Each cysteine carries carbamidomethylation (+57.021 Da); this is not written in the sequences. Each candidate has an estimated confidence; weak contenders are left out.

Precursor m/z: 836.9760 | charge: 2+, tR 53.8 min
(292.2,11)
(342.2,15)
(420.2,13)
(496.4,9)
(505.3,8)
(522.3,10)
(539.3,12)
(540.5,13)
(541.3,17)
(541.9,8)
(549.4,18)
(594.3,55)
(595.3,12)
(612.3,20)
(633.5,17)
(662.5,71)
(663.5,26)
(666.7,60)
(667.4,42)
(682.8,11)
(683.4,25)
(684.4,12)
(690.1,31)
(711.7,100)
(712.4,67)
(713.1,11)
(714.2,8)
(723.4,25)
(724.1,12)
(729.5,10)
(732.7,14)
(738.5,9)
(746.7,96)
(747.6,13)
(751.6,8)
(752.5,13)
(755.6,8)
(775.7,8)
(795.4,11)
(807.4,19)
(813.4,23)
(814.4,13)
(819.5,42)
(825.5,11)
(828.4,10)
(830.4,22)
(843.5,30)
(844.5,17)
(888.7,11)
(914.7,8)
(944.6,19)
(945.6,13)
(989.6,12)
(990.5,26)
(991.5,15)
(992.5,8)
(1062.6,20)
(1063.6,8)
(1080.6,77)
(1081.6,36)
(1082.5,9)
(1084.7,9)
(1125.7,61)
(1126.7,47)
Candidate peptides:
#1 YQQKPGQPPKLLIY (firm, 99%)
Calculated monoisotopic mass: 1671.9348 Da; Matched intensity: 26%; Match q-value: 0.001; Protein: Immunoglobulin kappa variable 4-1 (IGKV4-1, P06312); Location: 62-75; Taxon: Homo sapiens
Peaks accounted for:
(292.2,11) b2
(342.2,15) ?
(420.2,13) b3
(496.4,9) ?
(505.3,8) ?
(522.3,10) ?
(539.3,12) ?
(540.5,13) ?
(541.3,17) ?
(541.9,8) ?
(549.4,18) ?
(594.3,55) ?
(595.3,12) ?
(612.3,20) ?
(633.5,17) ?
(662.5,71) ?
(663.5,26) ?
(666.7,60) ?
(667.4,42) ?
(682.8,11) ?
(683.4,25) ?
(684.4,12) ?
(690.1,31) b12++
(711.7,100) ?
(712.4,67) ?
(713.1,11) ?
(714.2,8) ?
(723.4,25) ?
(724.1,12) ?
(729.5,10) y6-NH3
(732.7,14) ?
(738.5,9) ?
(746.7,96) y6 or b13++
(747.6,13) ?
(751.6,8) ?
(752.5,13) ?
(755.6,8) y13++
(775.7,8) ?
(795.4,11) ?
(807.4,19) ?
(813.4,23) b7-NH3
(814.4,13) b7-NH3 isotope
(819.5,42) ?
(825.5,11) ?
(828.4,10) ?
(830.4,22) b7
(843.5,30) y7
(844.5,17) y7 isotope
(888.7,11) ?
(914.7,8) ?
(944.6,19) ?
(945.6,13) ?
(989.6,12) ?
(990.5,26) ?
(991.5,15) ?
(992.5,8) ?
(1062.6,20) ?
(1063.6,8) ?
(1080.6,77) ?
(1081.6,36) ?
(1082.5,9) ?
(1084.7,9) ?
(1125.7,61) y10
(1126.7,47) y10 isotope

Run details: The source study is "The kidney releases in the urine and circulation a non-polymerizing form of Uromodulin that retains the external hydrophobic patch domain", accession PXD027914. In terms of species, the sample is from Homo sapiens. The sample: method: Orbitrap Fusion Lumos, chymotrypsin digest, CID. Proteins were digested with chymotrypsin. Fragmented by CID. Fragments were measured at unit resolution, so match them within 0.5 m/z.